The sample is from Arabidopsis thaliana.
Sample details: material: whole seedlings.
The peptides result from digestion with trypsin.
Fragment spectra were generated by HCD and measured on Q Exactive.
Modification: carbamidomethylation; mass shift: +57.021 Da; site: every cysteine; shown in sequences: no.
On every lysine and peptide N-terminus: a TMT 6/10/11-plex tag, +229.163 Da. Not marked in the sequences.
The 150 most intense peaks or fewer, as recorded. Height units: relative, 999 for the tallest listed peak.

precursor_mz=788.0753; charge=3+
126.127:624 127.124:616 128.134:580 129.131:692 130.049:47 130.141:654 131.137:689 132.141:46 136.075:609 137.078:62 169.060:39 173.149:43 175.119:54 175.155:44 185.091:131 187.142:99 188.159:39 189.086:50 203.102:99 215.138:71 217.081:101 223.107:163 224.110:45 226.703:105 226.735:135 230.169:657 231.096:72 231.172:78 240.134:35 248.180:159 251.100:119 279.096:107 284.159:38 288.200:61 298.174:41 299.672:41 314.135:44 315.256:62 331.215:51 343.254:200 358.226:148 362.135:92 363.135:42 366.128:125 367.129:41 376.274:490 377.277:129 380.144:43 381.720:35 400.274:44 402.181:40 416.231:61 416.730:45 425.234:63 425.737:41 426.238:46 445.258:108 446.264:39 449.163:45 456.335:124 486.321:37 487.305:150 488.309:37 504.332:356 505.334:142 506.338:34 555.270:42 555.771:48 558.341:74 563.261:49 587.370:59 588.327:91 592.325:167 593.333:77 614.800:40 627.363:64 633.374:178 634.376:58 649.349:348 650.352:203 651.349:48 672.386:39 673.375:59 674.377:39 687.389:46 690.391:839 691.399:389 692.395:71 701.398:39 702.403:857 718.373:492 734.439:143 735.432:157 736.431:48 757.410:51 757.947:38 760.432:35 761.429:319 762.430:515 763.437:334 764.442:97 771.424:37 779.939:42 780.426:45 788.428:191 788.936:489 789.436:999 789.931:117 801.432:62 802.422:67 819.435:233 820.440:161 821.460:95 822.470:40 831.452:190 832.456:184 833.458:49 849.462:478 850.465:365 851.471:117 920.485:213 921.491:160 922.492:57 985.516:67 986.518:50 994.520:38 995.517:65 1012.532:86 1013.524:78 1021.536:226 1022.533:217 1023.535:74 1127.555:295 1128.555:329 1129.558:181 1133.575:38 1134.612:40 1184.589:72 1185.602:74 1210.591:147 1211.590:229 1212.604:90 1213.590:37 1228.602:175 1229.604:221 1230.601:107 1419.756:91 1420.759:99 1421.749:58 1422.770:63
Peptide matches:
1. QSFGLSYDTITTEGEQK - 99%
Modifications: only the fixed ones
Explained intensity: 71%
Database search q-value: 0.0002
Fragment annotation: reporter 126.127 | reporter 127.124 | reporter 128.134 | reporter 129.131 | reporter 130.141 | reporter 131.137 | reporter M+1 132.141 | imm Y 136.075 | imm Y M+1 137.078 | int. TT-H2O 185.091 | int. TI-CO 187.142 | int. DT-CO 189.086 | int. TT 203.102 | int. TI 215.138 | int. DT 217.081 | int. SY-CO 223.107 | int. SY-CO M+1 224.110 | intact tag 230.169 | int. TE 231.096 | intact tag M+1 231.172 | int. SY 251.100 | int. YD 279.096 | b(1) 358.226 | int. YDT-H2O 362.135 | int. YDT-H2O M+1 363.135 | int. SYD 366.128 | int. SYD M+1 367.129 | y(1) 376.274 | y(1) M+1 377.277 | int. YDT 380.144 | b(2) 445.258 | b(2) M+1 446.264 | y(2)-H2O 486.321 | y(2)-NH3 487.305 | y(2)-NH3 M+1 488.309 | y(2) 504.332 | y(2) M+1 505.334 | y(2) M+2 506.338 | b(3) 592.325 | b(3) M+1 593.333 | y(3) 633.374 | y(3) M+1 634.376 | b(4) 649.349 | b(4) M+1 650.352 | b(4) M+2 651.349 | y(4)-H2O 672.386 | y(4)-NH3 673.375 | y(4)-NH3 M+1 674.377 | y(4) 690.391 | y(4) M+1 691.399 | y(4) M+2 692.395 | a(5) 734.439 | b(5) 762.430 | b(5) M+1 763.437 | b(5) M+2 764.442 | y(5)-H2O 801.432 | y(5)-NH3 802.422 | y(5) 819.435 | y(5) M+1 820.440 | a(6) 821.460 | a(6) M+1 822.470 | b(6)-H2O 831.452 | b(6)-H2O M+1 832.456 | b(6)-H2O M+2 833.458 | b(6) 849.462 | b(6) M+1 850.465 | b(6) M+2 851.471 | y(6) 920.485 | y(6) M+1 921.491 | y(6) M+2 922.492 | b(7)-H2O 994.520 | b(7) 1012.532 | b(7) M+1 1013.524 | y(7) 1021.536 | y(7) M+1 1022.533 | y(7) M+2 1023.535 | b(8) 1127.555 | b(8) M+1 1128.555 | b(8) M+2 1129.558 | y(8) 1134.612 | b(9)-H2O 1210.591 | b(9)-NH3 1211.590 | b(9)-NH3 M+1 1212.604 | b(9)-NH3 M+2 1213.590 | b(9) 1228.602 | b(9) M+1 1229.604 | b(9) M+2 1230.601